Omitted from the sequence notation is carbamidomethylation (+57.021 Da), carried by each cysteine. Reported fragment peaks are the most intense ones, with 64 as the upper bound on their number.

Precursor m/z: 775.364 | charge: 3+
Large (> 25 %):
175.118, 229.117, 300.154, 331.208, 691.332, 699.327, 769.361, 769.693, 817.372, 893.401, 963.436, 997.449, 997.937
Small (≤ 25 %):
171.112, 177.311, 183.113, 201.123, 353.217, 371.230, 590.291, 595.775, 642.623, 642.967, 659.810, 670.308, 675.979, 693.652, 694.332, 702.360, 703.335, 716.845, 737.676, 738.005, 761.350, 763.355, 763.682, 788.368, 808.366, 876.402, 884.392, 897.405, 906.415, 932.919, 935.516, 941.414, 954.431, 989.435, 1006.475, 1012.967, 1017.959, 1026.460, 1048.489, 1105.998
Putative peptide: no confident match
Precursor neutral mass: 2323.070 Da

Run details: The sample was taken from Bacillus atrophaeus ATCC 9372. Conditions of this sample: strain: ATCC 9372; material: spores; extract: SDS-PAGE single band, trypsin digest. The protein sample was treated with trypsin for digestion. Recorded on Q Exactive HF.